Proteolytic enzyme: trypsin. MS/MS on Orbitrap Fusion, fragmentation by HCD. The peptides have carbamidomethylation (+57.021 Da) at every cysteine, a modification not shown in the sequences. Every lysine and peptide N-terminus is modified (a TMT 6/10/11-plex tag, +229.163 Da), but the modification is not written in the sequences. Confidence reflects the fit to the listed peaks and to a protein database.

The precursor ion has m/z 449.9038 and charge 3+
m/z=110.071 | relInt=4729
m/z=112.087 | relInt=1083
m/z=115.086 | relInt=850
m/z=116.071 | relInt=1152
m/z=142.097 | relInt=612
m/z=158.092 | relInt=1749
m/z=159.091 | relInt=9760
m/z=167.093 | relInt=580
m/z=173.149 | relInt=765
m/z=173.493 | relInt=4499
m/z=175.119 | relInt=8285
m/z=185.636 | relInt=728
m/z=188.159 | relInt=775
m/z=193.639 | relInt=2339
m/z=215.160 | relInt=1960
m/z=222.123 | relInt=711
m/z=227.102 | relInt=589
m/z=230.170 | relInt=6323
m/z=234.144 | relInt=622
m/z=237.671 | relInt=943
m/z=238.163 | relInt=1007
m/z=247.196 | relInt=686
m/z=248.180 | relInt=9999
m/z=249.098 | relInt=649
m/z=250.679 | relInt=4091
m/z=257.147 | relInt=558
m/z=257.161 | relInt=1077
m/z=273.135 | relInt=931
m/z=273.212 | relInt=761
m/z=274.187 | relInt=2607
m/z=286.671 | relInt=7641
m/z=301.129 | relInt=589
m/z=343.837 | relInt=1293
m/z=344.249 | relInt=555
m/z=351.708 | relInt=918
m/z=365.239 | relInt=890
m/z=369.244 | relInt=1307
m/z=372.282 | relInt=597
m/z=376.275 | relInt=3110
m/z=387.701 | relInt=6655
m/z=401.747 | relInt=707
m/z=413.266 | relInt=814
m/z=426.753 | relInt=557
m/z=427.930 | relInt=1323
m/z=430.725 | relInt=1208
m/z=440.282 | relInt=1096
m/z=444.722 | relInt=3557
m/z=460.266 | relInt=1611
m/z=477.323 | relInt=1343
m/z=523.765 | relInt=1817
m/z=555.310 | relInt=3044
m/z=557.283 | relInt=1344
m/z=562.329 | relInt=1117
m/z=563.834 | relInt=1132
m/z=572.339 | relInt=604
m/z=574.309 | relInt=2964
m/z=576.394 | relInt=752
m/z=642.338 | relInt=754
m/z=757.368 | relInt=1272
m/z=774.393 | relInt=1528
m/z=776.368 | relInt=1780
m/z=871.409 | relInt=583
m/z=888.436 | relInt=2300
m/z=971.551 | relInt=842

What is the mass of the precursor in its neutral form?
1346.690 Da, the result of (m/z minus 1.00728) times 3.

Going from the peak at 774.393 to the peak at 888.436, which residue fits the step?
The interval measures 114.043 and matches asparagine (N), residue mass 114.043.

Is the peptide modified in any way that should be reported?
No reportable modification.

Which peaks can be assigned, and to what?
175.119 y1 +R; 274.187 y2 +V; 460.266 y3 +W; 574.309 y4 +N; 776.368 y6 +SD; 193.639 b1++ +R; 572.339 b3 +AD; 286.671 b3++; 774.393 b5 +SD; 387.701 b5++; 888.436 b6 +N; 444.722 b6++; 158.092 y1-NH3; 257.161 y2-NH3; 222.123 y3-NH3++; 557.283 y4-NH3; 440.282 b2-NH3; 555.310 b3-NH3; 642.338 b4-NH3; 757.368 b5-NH3; 871.409 b6-NH3; 273.135 int NW-CO; 301.129 int NW; 112.087 imm(R-NH3); 159.091 imm(W); 230.170 intact tag

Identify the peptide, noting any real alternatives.
RADSDNWVR
Reliability: almost certain